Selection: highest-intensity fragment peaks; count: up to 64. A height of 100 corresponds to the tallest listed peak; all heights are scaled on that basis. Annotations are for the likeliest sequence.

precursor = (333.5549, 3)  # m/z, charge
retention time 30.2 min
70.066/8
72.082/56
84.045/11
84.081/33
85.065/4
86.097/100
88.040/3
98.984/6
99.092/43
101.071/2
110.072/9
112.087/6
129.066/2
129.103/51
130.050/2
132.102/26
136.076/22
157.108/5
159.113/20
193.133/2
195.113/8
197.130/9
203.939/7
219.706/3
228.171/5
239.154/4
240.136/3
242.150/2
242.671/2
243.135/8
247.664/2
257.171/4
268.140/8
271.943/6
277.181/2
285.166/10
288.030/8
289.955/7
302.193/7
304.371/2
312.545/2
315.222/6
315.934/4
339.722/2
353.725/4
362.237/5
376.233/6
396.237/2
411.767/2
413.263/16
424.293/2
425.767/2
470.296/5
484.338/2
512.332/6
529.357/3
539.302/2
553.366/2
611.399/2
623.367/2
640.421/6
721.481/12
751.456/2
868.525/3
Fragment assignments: Imm-V at 72.082, Imm-Q-NH3 at 84.045, Imm-K-NH3 at 84.081, Imm-L/I at 86.097, Imm-Q at 101.071, Imm-R-NH3 at 112.087, y1 at 132.102, internal KV at 228.171, y2-H2O at 242.150, y2-NH3 at 243.135, b4-H2O++ at 247.664, a2 at 257.171, b2-NH3 at 268.140, b2 at 285.166, b3-NH3 at 396.237, b3 at 413.263, b7-NH3++ at 425.767, y4-NH3 at 470.296, a4 at 484.338, b4 at 512.332, b5 at 640.421, b6-H2O at 721.481
Possible peptides:
1. RQKVKVQL (prob. 99%)
Chemical formula: C44H83N15O11
Calculated monoisotopic mass: 997.6396 Da
Bond coverage: 5 of 7
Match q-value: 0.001
Protein match: Transcription factor E2F8 (E2F8, A0AVK6)
Location: 456-463
Measured neutral mass: 997.643 Da

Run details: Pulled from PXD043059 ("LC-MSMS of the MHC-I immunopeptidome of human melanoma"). Organism(s): Homo sapiens. Conditions of this sample: extract: MHC class I immunoprecipitated peptides. Protease digestion: not performed. Mass spectrometer: orbitrap.